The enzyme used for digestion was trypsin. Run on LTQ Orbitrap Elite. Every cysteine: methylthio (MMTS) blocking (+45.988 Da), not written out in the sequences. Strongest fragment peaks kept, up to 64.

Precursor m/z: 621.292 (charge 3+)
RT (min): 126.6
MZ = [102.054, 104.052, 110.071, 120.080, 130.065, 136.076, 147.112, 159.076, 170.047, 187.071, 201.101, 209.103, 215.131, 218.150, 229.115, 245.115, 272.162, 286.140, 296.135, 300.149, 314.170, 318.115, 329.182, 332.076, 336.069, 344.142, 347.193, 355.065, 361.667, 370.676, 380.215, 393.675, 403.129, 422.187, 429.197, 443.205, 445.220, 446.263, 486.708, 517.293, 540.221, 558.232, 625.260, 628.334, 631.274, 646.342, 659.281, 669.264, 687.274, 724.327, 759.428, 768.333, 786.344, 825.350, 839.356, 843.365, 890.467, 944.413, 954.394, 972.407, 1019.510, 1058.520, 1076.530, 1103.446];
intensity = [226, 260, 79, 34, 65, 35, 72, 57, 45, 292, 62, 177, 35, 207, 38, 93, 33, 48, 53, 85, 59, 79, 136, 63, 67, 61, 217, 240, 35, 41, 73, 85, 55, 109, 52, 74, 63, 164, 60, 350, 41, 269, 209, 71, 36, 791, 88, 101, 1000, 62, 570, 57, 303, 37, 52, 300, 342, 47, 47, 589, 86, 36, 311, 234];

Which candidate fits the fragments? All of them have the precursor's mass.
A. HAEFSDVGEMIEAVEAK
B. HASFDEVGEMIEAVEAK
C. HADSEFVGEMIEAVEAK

Best fit: B

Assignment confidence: 99%
What each peak is: 687.274 -> b6, 646.342 -> y6, 972.407 -> b9, 759.428 -> y7, 517.293 -> y5, 890.467 -> y8, 1076.530 -> y10, 786.344 -> b7, 843.365 -> b8, 187.071 -> int(GE), 558.232 -> b5, 104.052 -> imm M, 1103.446 -> b10, 102.054 -> imm E, 347.193 -> y3, 218.150 -> y2, 209.103 -> b2, 446.263 -> y4, 329.182 -> y3-18, 422.187 -> b8(2+), 669.264 -> b6-18, 659.281 -> a6, 1019.510 -> y9, 393.675 -> b7(2+), 110.071 -> imm H, 318.115 -> int(GEM), 443.205 -> b4, 380.215 -> y7(2+), 147.112 -> y1, 628.334 -> y6-18, 344.142 -> b6(2+), 486.708 -> b9(2+), 314.170 -> int(IEA), 768.333 -> b7-18, 159.076 -> int(AS), 296.135 -> b3, 429.197 -> int(EAVE), 286.140 -> int(EVG), 944.413 -> a9, 954.394 -> b9-18, 540.221 -> b5-18, 825.350 -> b8-18, 1058.520 -> y10-18, 120.080 -> imm F